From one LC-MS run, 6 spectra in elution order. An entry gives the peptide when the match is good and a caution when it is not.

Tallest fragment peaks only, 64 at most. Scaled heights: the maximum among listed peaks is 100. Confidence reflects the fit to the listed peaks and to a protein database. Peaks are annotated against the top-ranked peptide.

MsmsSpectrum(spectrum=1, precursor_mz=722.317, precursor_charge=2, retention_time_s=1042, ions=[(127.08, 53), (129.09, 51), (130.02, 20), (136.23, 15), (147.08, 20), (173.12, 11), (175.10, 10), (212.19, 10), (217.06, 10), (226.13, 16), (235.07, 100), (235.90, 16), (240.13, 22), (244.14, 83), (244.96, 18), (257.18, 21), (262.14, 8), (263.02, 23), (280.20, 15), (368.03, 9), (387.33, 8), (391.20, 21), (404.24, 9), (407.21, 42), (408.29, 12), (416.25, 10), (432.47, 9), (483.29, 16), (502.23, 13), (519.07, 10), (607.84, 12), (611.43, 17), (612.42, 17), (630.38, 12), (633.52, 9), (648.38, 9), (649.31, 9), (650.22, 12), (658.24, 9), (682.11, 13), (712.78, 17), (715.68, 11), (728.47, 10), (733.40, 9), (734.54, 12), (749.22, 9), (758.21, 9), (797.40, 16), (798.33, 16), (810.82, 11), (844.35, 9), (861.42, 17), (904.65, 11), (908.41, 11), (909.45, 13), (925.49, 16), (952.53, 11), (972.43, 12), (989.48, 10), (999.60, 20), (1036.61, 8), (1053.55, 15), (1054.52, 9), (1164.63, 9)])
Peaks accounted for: y1 (147.08) | y2 (244.14) | y3 (407.21) | y5 (650.22) | y6 (797.40) | y7 (925.49) | y8 (1053.55) | b2 (263.02) | b3 (391.20) | y1-H2O (129.09) | y2-H2O (226.13) | y7-NH3 (908.41) | b4-NH3 (502.23) | a2 (235.07) | imm(Y) (136.23) | y3 13C (408.29) | y8 13C (1054.52)
Top candidate: DFQQQM(ox)QN(deam)YPK
Certainty: high
Next best: DFQQQM(ox)Q(deam)NYPK - very low
Mods: oxidation on M6 and deamidation on N8; Matched intensity: 44%; Organism: Sus scrofa

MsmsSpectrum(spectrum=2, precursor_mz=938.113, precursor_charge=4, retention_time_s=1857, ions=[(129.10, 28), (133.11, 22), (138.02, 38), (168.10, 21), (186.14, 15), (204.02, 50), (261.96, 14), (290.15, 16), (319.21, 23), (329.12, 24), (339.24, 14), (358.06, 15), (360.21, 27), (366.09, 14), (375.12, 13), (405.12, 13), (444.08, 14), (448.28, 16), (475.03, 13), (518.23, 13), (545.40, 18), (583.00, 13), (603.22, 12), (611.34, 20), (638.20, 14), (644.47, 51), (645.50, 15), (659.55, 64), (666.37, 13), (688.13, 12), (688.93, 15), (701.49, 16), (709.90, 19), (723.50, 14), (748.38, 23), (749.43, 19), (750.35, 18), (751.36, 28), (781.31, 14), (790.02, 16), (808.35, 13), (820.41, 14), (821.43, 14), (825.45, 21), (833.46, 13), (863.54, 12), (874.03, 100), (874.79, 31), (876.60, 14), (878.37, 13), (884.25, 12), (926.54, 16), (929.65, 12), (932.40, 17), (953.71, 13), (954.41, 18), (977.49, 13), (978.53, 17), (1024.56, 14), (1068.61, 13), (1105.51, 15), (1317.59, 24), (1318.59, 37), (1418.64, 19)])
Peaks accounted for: y3 (319.21) | y4 (448.28) | y5 (611.34) | y6 (748.38) | y8 (977.49) | y9 (1105.51) | y11 (1317.59) | y11++ (659.55) | y12 (1418.64) | y12++ (709.90) | y13++ (790.02) | y14++ (825.45) | y15++ (874.03) | y15+++ (583.00) | b6 (751.36) | b8 (1024.56)
Top candidate: LDDEDYLC(cam)EDGC(cam)Q(deam)NNC(cam)PAC(cam)TPDQTQHYEGSR via the M+1 peak
Certainty: moderate

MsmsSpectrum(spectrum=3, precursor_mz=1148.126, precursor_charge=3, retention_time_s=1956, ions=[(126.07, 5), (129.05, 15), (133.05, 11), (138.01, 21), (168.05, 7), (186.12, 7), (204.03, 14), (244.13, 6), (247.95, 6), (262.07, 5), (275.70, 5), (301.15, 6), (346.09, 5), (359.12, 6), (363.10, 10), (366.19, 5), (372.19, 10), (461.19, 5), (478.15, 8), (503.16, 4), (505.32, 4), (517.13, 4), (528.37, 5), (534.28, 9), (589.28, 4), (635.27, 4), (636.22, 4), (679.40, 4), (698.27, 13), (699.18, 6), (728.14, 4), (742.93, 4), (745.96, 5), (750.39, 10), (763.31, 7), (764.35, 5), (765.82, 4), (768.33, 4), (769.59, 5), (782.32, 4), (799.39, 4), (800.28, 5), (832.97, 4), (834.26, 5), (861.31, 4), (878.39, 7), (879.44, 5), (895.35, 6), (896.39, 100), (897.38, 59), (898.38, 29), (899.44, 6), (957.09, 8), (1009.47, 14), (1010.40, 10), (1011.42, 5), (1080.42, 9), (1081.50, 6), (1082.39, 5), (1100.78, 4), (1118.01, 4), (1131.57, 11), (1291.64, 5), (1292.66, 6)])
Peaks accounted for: y2 (262.07) | y3 (363.10) | y4 (478.15) | y6 (698.27) | y7 (799.39) | y8 (896.39) | y9 (1009.47) | y10 (1080.42) | b6 (763.31) | b12++ (742.93) | y1-H2O (129.05) | y2-H2O (244.13) | y3-NH3 (346.09) | y4-NH3 (461.19) | y7-NH3 (782.32) | a7 (895.35) | y6 13C (699.18) | y8 13C (897.38) | y9 13C (1010.40) | y10 13C (1081.50)
Top candidate: TKDC(cam)EEC(cam)TC(cam)GQDAISC(cam)C(cam)N(deam)TAAIPTGYDTN(deam)K
Certainty: moderate

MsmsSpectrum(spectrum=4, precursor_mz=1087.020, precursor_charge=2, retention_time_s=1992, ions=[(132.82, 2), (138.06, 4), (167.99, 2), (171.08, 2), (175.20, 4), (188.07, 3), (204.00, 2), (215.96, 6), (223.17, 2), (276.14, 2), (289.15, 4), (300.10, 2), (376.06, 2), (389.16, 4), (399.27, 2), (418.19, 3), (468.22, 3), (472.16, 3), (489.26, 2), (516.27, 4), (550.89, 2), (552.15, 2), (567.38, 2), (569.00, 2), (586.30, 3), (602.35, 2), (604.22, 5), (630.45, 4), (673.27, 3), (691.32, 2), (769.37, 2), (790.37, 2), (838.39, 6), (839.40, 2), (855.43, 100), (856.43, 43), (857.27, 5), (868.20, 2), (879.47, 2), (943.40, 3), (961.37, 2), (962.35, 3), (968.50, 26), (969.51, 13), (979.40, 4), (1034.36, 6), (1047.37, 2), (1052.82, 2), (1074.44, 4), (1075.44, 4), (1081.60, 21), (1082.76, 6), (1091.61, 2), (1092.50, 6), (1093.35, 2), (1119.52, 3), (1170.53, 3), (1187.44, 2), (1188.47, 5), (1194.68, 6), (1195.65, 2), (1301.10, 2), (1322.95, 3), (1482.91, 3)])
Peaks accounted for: y1 (175.20) | y2 (289.15) | y4 (516.27) | y5 (630.45) | y7 (855.43) | y8 (968.50) | y9 (1081.60) | y10 (1194.68) | y12 (1482.91) | b2 (215.96) | b4 (418.19) | b5 (489.26) | b6 (604.22) | b7 (691.32) | b9 (979.40) | b10 (1092.50) | y7-NH3 (838.39) | b5-NH3 (472.16) | b6-H2O (586.30) | b7-H2O (673.27) | b9-H2O (961.37) | b9-NH3 (962.35) | b10-H2O (1074.44) | b11-H2O (1187.44) | b11-NH3 (1188.47) | a2 (188.07) | y7-NH3 13C (839.40) | y7 13C (856.43) | y8 13C (969.51) | y9 13C (1082.76) | b10 13C (1093.35) | y10 13C (1195.65)
Top candidate: NTSDAN(deam)SC(cam)QIIIPQNQVNR
Certainty: very high
Mods: deamidation on N6 and carbamidomethylation on C8; Matched intensity: 79%

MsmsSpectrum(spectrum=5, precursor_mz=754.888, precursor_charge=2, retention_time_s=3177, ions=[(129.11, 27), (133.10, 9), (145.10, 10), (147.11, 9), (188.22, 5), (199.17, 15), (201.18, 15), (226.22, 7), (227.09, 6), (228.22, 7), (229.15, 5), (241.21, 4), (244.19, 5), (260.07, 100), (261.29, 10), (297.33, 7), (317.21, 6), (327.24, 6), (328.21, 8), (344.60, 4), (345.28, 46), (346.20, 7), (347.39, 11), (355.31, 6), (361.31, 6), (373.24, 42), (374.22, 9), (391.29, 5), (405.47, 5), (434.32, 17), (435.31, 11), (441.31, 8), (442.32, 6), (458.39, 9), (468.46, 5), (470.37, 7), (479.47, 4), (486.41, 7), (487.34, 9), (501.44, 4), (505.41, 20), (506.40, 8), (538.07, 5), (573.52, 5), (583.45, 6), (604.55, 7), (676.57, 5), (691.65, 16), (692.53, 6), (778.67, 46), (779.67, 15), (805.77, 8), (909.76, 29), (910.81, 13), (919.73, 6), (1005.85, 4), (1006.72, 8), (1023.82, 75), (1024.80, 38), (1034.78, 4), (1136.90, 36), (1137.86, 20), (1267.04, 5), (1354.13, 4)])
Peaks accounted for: y1 (147.11) | y3 (347.39) | y4 (434.32) | y5 (505.41) | y6 (604.55) | y7 (691.65) | y8 (778.67) | y9 (909.76) | y10 (1023.82) | y11 (1136.90) | b2 (145.10) | b4 (373.24) | b5 (486.41) | y1-H2O (129.11) | y5-H2O (487.34) | y10-NH3 (1006.72) | b4-H2O (355.31) | b5-H2O (468.46) | b6-NH3 (583.45) | a4 (345.28) | a5 (458.39) | b3 or y2 (260.07) | b4 13C (374.22) | y5 13C (506.40) | y7 13C (692.53) | y8 13C (779.67) | y9 13C (910.81) | y10 13C (1024.80) | y11 13C (1137.86)
Top candidate: SGN(deam)IINMSSVASSIK
Certainty: high
Mods: deamidation on N3; Matched intensity: 74%; Organism: Sus scrofa

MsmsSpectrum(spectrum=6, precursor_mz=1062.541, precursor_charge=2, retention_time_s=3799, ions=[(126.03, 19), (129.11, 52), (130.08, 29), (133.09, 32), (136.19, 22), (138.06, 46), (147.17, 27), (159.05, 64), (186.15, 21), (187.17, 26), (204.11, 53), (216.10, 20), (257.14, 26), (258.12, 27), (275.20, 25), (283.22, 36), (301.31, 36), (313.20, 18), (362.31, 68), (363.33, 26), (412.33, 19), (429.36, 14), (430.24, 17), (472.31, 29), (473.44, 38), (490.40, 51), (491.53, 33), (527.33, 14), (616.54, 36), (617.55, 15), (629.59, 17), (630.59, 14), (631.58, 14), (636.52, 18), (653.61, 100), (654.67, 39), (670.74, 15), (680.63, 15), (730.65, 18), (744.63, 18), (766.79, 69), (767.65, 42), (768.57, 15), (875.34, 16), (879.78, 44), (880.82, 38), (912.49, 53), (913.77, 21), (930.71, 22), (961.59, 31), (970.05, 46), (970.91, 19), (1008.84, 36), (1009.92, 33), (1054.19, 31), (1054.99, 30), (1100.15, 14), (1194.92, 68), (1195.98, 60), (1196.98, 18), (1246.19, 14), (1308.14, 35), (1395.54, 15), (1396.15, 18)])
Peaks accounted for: y1 (147.17) | y2 (275.20) | y3 (362.31) | y4 (490.40) | y5 (653.61) | y6 (766.79) | y7 (879.78) | y8 (1008.84) | y9 (1194.92) | y10 (1308.14) | b2 (187.17) | b6 (616.54) | b7 (730.65) | b9 (930.71) | y5-NH3 (636.52) | b9-NH3 (913.77) | imm(Y) (136.19) | b6 13C (617.55) | y5 13C (654.67) | y6 13C (767.65) | y9 13C (1195.98)
Top candidate: SVN(deam)GKENSIWELLYQSQK
Certainty: low
Next best: SVNGKEN(deam)SIWELLYQSQK - very low

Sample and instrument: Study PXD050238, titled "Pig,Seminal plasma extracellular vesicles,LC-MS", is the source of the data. This one is from Sus scrofa domesticus. Experimental condition: strain: Yorkshire; material: seminal plasma extracellular vesicles; extract: ultracentrifugation-isolated vesicles, urea lysis, FASP trypsin digest. The peptides come from proteins digested with trypsin. Fragment spectra were generated by HCD and measured on Orbitrap Fusion. Expect fragment mass errors of up to 0.5 m/z.